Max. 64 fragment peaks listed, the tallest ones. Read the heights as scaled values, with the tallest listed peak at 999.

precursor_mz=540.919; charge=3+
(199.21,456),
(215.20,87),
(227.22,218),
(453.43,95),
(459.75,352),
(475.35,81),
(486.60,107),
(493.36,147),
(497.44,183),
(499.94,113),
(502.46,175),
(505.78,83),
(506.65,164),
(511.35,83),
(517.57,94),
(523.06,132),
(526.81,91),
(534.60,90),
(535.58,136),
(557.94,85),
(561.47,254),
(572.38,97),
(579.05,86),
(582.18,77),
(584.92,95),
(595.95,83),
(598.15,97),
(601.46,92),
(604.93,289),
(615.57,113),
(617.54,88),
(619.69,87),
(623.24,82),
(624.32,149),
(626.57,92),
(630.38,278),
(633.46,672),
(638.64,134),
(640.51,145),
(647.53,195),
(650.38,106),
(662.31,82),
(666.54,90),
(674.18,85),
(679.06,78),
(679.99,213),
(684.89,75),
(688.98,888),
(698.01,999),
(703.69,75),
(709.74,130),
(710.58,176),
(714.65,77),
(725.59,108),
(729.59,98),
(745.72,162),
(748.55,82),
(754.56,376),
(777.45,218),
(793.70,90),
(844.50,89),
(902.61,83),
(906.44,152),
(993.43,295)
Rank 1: ILEGSGASEFHC[Carbamidomethyl]SAR
Estimated confidence: 99%
Modifications: carbamidomethylation on C12
Calculated monoisotopic mass: 1619.7362 Da
Cleavages seen: 10 of 14
Measured neutral mass: 1619.735 Da
Residues whose order the peaks leave open: G6-A7, C12-R15
Fragment assignments:
m/z 493.36: y4
m/z 630.38: y5 +H
m/z 777.45: y6 +F
m/z 906.44: y7 +E
m/z 993.43: y8 +S
m/z 497.44: y8++
m/z 561.47: y10++ +GA
m/z 604.93: y11++ +S
m/z 633.46: y12++ +G
m/z 698.01: y13++ +E
m/z 754.56: y14++ +L
m/z 227.22: b2 +IL
m/z 844.50: b9
m/z 199.21: a2

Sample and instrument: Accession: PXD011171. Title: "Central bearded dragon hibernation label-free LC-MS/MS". Organism: Pogona vitticeps. Enzyme: trypsin. The mass spectrometer was Orbitrap Fusion Lumos. MS2 resolution: low (0.5 m/z tolerance).